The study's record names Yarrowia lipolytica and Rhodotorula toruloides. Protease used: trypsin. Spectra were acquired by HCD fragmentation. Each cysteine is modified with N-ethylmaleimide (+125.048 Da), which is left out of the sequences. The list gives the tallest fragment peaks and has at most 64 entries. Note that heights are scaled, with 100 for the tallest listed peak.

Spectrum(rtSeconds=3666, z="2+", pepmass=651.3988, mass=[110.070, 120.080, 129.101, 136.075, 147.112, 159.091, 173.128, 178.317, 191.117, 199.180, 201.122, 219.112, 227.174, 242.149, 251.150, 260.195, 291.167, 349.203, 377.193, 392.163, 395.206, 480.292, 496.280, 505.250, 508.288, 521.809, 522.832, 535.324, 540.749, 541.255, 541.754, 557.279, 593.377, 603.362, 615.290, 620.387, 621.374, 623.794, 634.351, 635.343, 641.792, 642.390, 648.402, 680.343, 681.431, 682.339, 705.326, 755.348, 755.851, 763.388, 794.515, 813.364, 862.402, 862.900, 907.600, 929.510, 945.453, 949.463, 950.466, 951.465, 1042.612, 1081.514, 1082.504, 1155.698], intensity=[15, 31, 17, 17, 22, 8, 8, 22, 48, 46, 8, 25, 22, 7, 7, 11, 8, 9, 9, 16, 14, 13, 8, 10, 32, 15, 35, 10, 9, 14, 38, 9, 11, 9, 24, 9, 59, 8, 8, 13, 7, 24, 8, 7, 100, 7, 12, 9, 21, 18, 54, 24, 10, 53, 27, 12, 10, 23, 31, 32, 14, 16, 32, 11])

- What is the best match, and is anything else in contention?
  * VGTHLLPPNLLK | 99%

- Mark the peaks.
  {"147.112": "y1", "260.195": "y2", "681.431": "y6", "794.515": "y7", "907.600": "y8", "522.832": "y9++", "395.206": "b4", "508.288": "b5", "621.374": "b6", "929.510": "b9", "1042.612": "b10", "521.809": "b10++", "1155.698": "b11", "377.193": "b4-H2O", "603.362": "b6-H2O", "129.101": "a2", "480.292": "a5", "593.377": "a6", "642.390": "p-H2O++", "535.324": "int. PPNLL", "110.070": "immonium H"}